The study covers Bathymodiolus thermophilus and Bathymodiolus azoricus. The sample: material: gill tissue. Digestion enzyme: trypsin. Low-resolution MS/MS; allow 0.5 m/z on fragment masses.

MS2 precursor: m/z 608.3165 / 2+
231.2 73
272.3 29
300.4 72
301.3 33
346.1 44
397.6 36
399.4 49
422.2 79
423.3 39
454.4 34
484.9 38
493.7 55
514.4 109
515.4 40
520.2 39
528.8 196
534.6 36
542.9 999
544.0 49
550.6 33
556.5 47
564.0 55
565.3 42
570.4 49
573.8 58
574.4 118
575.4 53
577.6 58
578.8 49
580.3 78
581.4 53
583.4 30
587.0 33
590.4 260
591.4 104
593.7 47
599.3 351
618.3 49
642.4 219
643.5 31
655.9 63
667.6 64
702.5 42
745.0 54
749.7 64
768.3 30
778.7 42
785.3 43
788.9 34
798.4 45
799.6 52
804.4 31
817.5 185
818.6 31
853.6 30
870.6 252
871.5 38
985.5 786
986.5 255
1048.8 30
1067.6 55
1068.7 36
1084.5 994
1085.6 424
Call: LWVDQDLDVI
Match probability: 99%
PTMs: none | Formula: C56H86N12O18 | Calculated mass: 1214.6183 Da | Error: +0.1 ppm | Share of listed intensity explained: 57% | Observed mass: 1214.618 Da | Order not fixed by the main ion series: L1-W2, D6-L7
Fragment annotation: {"b9": 1084.5, "b8": 985.5, "b9 iso1": 1085.6, "precursor-H2O 2+": 599.3, "b8 iso1": 986.5, "b7": 870.6, "b5": 642.4, "y7": 817.5, "y5": 574.4, "b4": 514.4, "y2": 231.2, "b2": 300.4, "b9-NH3": 1067.6, "y5 iso1": 575.4, "b3": 399.4, "y6": 702.5, "b4 iso1": 515.4, "b7 iso1": 871.5, "b9-NH3 iso1": 1068.7, "b5 iso1": 643.5, "y7 iso1": 818.6, "b7-NH3": 853.6, "a2": 272.3}